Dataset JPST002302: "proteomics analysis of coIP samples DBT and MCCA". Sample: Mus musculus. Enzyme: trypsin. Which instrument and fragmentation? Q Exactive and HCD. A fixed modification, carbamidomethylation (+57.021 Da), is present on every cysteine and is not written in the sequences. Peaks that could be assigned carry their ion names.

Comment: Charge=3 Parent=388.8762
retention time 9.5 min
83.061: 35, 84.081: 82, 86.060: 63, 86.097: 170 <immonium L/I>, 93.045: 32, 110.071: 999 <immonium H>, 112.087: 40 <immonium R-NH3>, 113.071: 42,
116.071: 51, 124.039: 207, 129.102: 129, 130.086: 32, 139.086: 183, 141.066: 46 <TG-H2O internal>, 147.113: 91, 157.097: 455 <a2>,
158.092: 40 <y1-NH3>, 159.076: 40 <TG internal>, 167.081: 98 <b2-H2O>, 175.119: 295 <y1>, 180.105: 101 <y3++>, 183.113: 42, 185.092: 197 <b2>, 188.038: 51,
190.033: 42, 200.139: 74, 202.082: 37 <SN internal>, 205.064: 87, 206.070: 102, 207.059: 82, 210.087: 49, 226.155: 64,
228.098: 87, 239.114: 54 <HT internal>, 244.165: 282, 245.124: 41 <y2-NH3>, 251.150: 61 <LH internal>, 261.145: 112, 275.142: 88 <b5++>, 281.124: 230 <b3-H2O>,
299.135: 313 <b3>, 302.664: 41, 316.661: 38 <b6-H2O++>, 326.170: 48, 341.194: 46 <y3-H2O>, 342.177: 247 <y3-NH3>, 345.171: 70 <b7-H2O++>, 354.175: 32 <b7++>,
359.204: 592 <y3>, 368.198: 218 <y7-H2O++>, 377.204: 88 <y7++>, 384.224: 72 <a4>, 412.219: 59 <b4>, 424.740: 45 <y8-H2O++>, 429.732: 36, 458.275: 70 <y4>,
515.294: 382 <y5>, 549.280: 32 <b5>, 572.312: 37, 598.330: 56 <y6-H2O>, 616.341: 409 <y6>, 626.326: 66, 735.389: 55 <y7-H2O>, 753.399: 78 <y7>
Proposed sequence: [+26.0157]-ASNLHTGVPSR - 0.85
Theoretical neutral mass: 1163.6047 Da | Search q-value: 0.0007 | From protein: Immunoglobulin kappa chain variable 15-103 (Igkv15-103, A0A140T8P3) | Residues: 71-81 | Species: Mus musculus